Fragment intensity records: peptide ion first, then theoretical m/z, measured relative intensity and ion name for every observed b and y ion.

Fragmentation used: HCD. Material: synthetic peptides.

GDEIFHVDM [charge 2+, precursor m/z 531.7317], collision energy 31
150.058 51 y1
173.056 92 b2
265.085 25 y2
302.098 88 b3
364.154 4 y3
381.186 2 y6++
415.182 8 b4
501.213 51 y4
562.251 2 b5
648.281 100 y5
699.310 11 b6
761.365 48 y6
798.378 11 b7
890.408 31 y7
913.405 23 b8

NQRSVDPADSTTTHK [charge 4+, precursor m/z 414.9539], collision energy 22
147.113 2 y1
243.109 3 b2
243.625 3 b4++
293.159 2 b5++
294.161 2 y5++
319.826 26 y9+++
337.677 7 y6++
350.672 16 b6++
358.168 9 y10+++
385.219 3 y3
395.190 5 y7++
399.210 3 b3
430.709 5 y8++
434.717 2 b8++
472.236 15 y13+++
479.235 100 y9++
486.267 11 y4
492.231 5 b9++
514.922 13 y14+++
535.747 2 b10++
536.749 37 y10++
585.310 4 b5
586.283 5 y11++
587.315 4 y5
674.347 4 y6
700.337 8 b6
789.374 8 y7
860.411 3 y8

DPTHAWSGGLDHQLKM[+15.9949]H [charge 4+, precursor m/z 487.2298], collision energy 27
156.077 55 y1
213.087 9 b2
303.112 7 y2
314.135 2 b3
336.679 3 y5++
346.511 3 y8+++
354.659 23 b6++
365.519 9 y9+++
384.526 25 y10+++
398.175 11 b7++
405.208 22 y6++
413.536 23 y11+++
426.685 5 b8++
431.207 7 y3
451.194 6 b4
462.721 23 y7++
475.563 9 y12+++
519.263 13 y8++
522.231 22 b5
544.291 29 y4
544.928 13 y14+++
547.774 39 y9++
576.285 92 y10++
578.611 48 y15+++
610.962 20 y16+++
619.801 100 y11++
672.350 6 y5
708.310 10 b6
712.841 9 y12++
748.359 18 y13++
795.342 2 b7

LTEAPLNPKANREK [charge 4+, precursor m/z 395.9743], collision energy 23
147.113 1 y1
215.139 17 b2
281.500 1 y7+++
373.219 1 y6++
389.560 100 y10+++
413.239 17 y11+++
415.219 3 b4
421.746 21 y7++
456.253 2 y12+++
478.767 18 y8++
478.928 1 b13+++
489.935 15 y13+++
512.271 2 b5
535.309 14 y9++
575.317 3 b11++
583.836 81 y10++
617.337 3 y5
619.354 63 y11++
683.875 7 y12++
842.484 3 y7

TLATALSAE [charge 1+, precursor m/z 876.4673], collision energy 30
148.060 13 y1
215.139 63 b2
219.098 35 y2
286.176 80 b3
306.130 31 y3
387.224 43 b4
419.214 28 y4
458.261 100 b5
571.345 28 b6
658.377 13 b7

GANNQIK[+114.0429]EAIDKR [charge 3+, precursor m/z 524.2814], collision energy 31
129.066 30 b2
152.111 4 y2++
175.119 15 y1
243.109 16 b3
266.166 6 y4++
301.685 17 y5++
303.214 89 y2
357.152 18 b4
366.206 9 y6++
418.241 28 y3
485.210 7 b5
487.275 58 y7++
531.325 25 y4
543.817 56 y8++
598.294 7 b6
602.362 40 y5
607.846 31 y9++
664.868 82 y10++
721.889 100 y11++
731.405 53 y6
757.408 2 y12++
840.432 2 b7
973.543 17 y7
1040.512 2 b9
1086.627 7 y8

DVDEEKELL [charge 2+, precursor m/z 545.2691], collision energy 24
132.102 41 y1
215.103 54 b2
245.186 11 y2
330.130 14 b3
423.180 5 b7++
438.221 6 y7++
459.172 4 b4
479.722 4 b8++
487.756 2 y8++
502.324 8 y4
588.215 5 b5
631.366 16 y5
716.310 4 b6
760.409 16 y6
845.352 40 b7
875.436 100 y7
958.436 44 b8

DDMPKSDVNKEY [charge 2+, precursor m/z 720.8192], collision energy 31
182.081 17 y1
231.061 4 b2
311.124 9 y2
362.102 6 b3
395.158 3 b7++
439.219 37 y3
459.154 1 b4
540.272 2 y9++
553.262 26 y4
565.761 5 b10++
587.249 6 b5
630.282 100 b11++
652.330 13 y5
674.281 9 b6
767.357 6 y6
789.308 50 b7
854.389 8 y7
888.377 47 b8
1002.420 41 b9
1130.515 21 b10

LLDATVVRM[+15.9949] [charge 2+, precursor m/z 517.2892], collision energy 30
166.053 1 y1
227.175 28 b2
311.173 1 y5++
322.154 6 y2
342.202 21 b3
413.239 2 b4
421.223 12 y3
460.747 2 y8++
520.291 17 y4
621.339 31 y5
692.376 29 y6
807.403 100 y7
868.525 1 b8
920.487 14 y8

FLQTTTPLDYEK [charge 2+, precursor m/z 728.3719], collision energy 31
147.113 29 y1
261.160 35 b2
276.155 9 y2
382.695 11 y6++
389.218 16 b3
439.219 28 y3
490.266 5 b4
554.246 19 y4
667.330 4 y5
764.383 100 y6
865.430 27 y7
966.478 35 y8
1067.526 47 y9
1180.589 4 b10
1195.584 16 y10

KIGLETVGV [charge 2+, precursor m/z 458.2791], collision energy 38
118.086 68 y1
175.108 100 y2
242.186 4 b2
274.176 4 y3
299.208 5 b3
412.292 9 b4
541.334 14 b5
642.382 28 b6
741.451 5 b7
798.472 4 b8

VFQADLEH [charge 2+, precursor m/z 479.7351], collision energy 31
156.077 88 y1
247.144 36 b2
285.119 31 y2
356.667 5 y6++
375.203 8 b3
398.203 28 y3
430.201 12 y7++
513.230 34 y4
584.267 100 y5
712.326 57 y6
859.394 39 y7

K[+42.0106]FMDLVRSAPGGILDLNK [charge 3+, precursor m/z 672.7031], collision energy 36
147.113 68 y1
261.156 100 y2
318.181 90 b2
374.240 49 y3
489.267 43 y4
602.351 36 y5
620.854 15 y12++
726.930 17 y14++
784.444 15 y15++
829.478 19 y8
849.964 90 y16++
923.498 50 y17++
926.531 77 y9
1084.600 17 y11
1090.571 49 b9
1244.646 13 b11
1301.667 13 b12